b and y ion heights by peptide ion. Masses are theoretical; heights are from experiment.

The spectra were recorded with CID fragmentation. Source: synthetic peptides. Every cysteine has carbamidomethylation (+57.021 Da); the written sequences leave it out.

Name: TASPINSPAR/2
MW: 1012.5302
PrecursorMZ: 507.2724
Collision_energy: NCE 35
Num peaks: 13
173.092 9 b2
260.124 12 b3
343.209 5 y3
377.714 41 y7 2+
421.230 100 y8 2+
430.241 6 y4
470.261 2 b5
544.284 8 y5
584.304 3 b6
657.368 2 y6
671.336 2 b7
754.421 50 y7
841.453 34 y8

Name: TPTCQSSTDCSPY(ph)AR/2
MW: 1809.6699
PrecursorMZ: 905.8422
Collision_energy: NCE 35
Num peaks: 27
300.155 1 b3
460.186 7 b4
489.186 5 y3
568.708 7 y9 2+
586.238 100 y4
588.245 21 b5
612.224 4 y10 2+
673.271 71 y5
675.277 15 b6
676.253 9 y11 2+
756.268 10 y12 2+
762.309 13 b7
806.792 23 y13 2+
833.301 49 y6
855.318 24 y14 2+
863.356 10 b8
948.328 46 y7
978.383 77 b9
1049.376 43 y8
1136.408 57 y9
1138.414 13 b10
1223.440 81 y10
1225.446 21 b11
1322.499 1 b12
1511.529 12 y12
1612.577 14 y13
1636.566 5 b14

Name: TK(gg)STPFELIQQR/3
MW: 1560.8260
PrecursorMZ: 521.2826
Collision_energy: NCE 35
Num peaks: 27
175.119 4 y1
216.116 2 b3 2+
272.664 5 y4 2+
303.178 27 y2
315.166 5 b5 2+
329.206 19 y5 2+
344.193 3 b2
388.701 7 b6 2+
393.727 6 y6 2+
431.236 89 y3
453.222 40 b7 2+
467.261 2 y7 2+
509.764 100 b8 2+
515.788 3 y8 2+
532.273 8 b4
544.320 54 y4
566.306 57 b9 2+
609.828 4 y10 2+
629.325 2 b5
630.335 17 b10 2+
657.404 24 y5
694.364 12 b11 2+
776.394 7 b6
786.447 6 y6
905.436 14 b7
1018.520 15 b8
1131.604 1 b9